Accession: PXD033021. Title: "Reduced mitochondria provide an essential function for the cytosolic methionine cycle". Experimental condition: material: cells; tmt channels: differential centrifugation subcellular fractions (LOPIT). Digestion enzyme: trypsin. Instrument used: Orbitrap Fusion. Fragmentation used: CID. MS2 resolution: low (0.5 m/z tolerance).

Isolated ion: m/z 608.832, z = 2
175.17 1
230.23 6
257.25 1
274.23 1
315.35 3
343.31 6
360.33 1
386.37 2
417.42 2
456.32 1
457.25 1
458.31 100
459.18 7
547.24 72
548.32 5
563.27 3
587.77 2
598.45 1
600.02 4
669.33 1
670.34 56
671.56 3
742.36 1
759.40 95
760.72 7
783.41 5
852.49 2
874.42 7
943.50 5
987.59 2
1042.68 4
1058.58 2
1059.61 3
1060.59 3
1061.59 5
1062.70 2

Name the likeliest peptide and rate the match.
- (+229.16)-IDPDLC(+57.02)VR (confidence 99%)

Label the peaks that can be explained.
y1: 175.17
y2: 274.23
a1: 315.35
b1: 343.31
b2: 458.31
b2 isotope: 459.18
y4: 547.24
y4 isotope: 548.32
p-H2O++: 600.02
b4: 670.34
y6: 759.40
b5: 783.41
y7: 874.42
b6: 943.50
b7: 1042.68